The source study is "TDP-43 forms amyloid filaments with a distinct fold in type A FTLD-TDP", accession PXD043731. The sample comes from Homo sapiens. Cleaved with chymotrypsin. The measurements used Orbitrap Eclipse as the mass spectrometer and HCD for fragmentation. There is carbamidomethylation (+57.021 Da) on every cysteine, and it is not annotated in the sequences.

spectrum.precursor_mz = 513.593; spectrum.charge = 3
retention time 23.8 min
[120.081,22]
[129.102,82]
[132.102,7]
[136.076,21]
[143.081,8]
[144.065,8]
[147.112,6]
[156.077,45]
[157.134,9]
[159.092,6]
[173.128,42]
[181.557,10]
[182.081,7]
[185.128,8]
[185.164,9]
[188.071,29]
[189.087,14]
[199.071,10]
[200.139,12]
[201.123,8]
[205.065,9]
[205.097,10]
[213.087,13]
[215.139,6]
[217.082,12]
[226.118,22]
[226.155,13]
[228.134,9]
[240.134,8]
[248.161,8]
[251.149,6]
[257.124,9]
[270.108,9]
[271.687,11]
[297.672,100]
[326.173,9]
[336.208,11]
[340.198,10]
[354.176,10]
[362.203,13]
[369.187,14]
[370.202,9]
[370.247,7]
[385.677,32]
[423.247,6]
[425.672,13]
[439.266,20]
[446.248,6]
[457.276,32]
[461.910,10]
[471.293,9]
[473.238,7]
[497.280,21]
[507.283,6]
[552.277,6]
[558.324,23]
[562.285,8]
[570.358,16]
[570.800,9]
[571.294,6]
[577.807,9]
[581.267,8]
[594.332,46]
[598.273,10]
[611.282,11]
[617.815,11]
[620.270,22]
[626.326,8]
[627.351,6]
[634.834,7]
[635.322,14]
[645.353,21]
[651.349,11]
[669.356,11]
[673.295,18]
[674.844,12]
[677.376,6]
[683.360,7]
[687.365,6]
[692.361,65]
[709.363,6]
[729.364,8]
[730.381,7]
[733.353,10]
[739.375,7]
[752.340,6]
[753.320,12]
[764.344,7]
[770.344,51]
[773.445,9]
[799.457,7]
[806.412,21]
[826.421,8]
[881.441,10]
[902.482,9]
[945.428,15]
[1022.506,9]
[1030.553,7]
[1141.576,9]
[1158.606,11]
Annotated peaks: {"y1 +H": 156.077, "y3 +NV": 369.187, "y4 +K": 497.280, "y5 +P": 594.332, "y5 2+": 297.672, "y6 +D": 709.363, "y7 +P": 806.412, "y10 2+ +GM(ox)L": 562.285, "y11 2+ +K": 626.326, "b2 +DT": 217.082, "b5 +AKG": 473.238, "b6 +M(ox)": 620.270, "b7 +L": 733.353, "b9 +PD": 945.428, "b13 2+": 692.361, "y8-NH3": 902.482, "y11-NH3 2+": 617.815, "b2-H2O": 199.071, "b3-H2O": 270.108, "b7-CH4SO": 669.356, "b9-CH4SO": 881.441, "a2": 189.087, "int LPD": 326.173, "int PKN": 340.198, "int PKNV": 439.266, "int PDPKN": 552.277, "int PDPKNV": 651.349}
Best match: DTAKGM(ox)LPDPKNVH (prob. 99%)
Modifications: oxidation on M6
Calculated mass: 1537.7559 Da
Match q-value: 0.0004
Protein match: ADP/ATP translocase 1 (SLC25A4, P12235)
Residues: 196-209
Specificity: one end was not made by the enzyme
Residues whose order the peaks leave open: D1-T2, N12-V13